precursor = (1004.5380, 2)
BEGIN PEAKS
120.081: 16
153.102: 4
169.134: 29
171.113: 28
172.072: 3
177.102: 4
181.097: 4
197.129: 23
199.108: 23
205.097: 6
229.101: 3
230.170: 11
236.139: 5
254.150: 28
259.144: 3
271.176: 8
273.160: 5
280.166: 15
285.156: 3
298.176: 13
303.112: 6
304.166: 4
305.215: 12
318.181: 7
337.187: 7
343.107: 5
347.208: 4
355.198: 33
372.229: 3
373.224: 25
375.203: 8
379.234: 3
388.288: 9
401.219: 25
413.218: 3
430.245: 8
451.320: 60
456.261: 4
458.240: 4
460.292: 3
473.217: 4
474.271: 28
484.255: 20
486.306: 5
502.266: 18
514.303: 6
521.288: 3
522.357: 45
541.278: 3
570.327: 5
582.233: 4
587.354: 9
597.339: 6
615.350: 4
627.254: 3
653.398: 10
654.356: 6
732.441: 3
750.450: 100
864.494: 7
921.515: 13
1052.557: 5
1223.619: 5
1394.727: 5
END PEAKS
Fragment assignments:
451.320,y1 +K(tmtpro)
522.357,y2 +A
653.398,y3 +M
750.450,y4 +P
864.494,y5 +N
921.515,y6 +G
1052.557,y7 +M
1223.619,y9 +GN
199.108,b2 +TP
298.176,b3 +V
355.198,b4 +G
502.266,b5 +F
615.350,b6 +I
732.441,y4-H2O
181.097,b2-H2O
280.166,b3-H2O
337.187,b4-H2O
484.255,b5-H2O
597.339,b6-H2O
654.356,b7-H2O
171.113,a2
474.271,a5
587.354,a6
169.134,internal PV-CO
172.072,internal GN
177.102,internal GF-CO
197.129,internal PV
205.097,internal GF
229.101,internal PM
254.150,internal PVG
285.156,internal LGN
303.112,internal GNM
304.166,internal VGF
318.181,internal GFI
375.203,internal GFIG
401.219,internal PVGF
514.303,internal PVGFI
120.081,immonium F
305.215,cleaved tag
Peptide call: TPVGFIGLGNMGNPMAK(tmtpro) - firm, 99%
Molecular formula: C83[13C]7H147N21[15N]2O24S2
Calculated monoisotopic mass: 2007.0606 Da
Precursor mass error: +0.4 ppm
Matched intensity: 82%
Bond coverage: 13 of 16
Protein match: 3-hydroxyisobutyrate dehydrogenase, mitochondrial (HIBADH, P31937)
Residues: 40-56
Organism: Homo sapiens
Measured neutral mass: 2007.061 Da
Order not shown by the fragments: T1-P2, G7-L8, G9-N10

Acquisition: Organism: Homo sapiens. Secretome or cell samples prepared by SP3 with trypsin/LysC digestion, TMT or TMTpro labelling, and high-pH reversed-phase fractionation. Nano-LC C18 (50 cm) separation, data-dependent HCD on Q Exactive or Orbitrap Fusion Lumos. enzyme=trypsin.